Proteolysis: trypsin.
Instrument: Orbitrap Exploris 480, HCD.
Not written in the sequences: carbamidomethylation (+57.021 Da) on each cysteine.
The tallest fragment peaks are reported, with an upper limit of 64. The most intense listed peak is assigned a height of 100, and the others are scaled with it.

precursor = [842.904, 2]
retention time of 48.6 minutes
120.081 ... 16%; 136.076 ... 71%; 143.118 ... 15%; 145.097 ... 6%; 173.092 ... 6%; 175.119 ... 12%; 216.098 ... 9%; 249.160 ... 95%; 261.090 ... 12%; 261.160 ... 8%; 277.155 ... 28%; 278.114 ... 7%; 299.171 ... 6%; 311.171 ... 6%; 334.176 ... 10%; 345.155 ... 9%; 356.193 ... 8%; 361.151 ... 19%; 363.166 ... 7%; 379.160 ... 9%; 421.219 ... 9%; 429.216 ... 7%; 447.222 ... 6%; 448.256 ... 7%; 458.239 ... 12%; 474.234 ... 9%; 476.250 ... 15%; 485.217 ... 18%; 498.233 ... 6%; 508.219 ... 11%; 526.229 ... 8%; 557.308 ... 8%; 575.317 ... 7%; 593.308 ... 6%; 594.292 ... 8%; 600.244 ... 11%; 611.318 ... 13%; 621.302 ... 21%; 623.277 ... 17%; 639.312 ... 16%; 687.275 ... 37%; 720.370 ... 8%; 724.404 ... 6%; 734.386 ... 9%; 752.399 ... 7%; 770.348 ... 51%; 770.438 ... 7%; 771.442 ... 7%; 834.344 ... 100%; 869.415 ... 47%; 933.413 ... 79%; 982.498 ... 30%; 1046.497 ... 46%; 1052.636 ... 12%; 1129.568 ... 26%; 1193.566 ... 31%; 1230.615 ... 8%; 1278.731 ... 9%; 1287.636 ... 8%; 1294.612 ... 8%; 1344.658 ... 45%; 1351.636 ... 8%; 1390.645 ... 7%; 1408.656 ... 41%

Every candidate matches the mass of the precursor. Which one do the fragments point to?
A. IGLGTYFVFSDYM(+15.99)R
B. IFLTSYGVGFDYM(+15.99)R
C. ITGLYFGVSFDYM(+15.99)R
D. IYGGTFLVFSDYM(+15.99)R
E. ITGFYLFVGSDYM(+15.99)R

Answer D: IYGGTFLVFSDYM(+15.99)R.

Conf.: almost certain, 99%
Annotated peaks: Imm-F at 120.081; Imm-Y at 136.076; y1 at 175.119; int. GGT at 216.098; a2 at 249.160; int. FL at 261.160; b2 at 277.155; int. YGG at 278.114; b3 at 334.176; int. GGTF at 363.166; int. YGGT at 379.160; y3-CH4SO at 421.219; b5-H2O at 474.234; y3 at 485.217; y4 at 600.244; a6 at 611.318; b6-H2O at 621.302; y5-CH4SO at 623.277; b6 at 639.312; y5 at 687.275; a7 at 724.404; b7-H2O at 734.386; b7 at 752.399; y6-CH4SO at 770.348; y6 at 834.344; y7-CH4SO at 869.415; y7 at 933.413; y8-CH4SO at 982.498; y8 at 1046.497; y9-CH4SO at 1129.568; y9 at 1193.566; y10-CH4SO at 1230.615; y11-CH4SO at 1287.636; y10 at 1294.612; y12-CH4SO at 1344.658; y11 at 1351.636; y12-H2O at 1390.645; y12 at 1408.656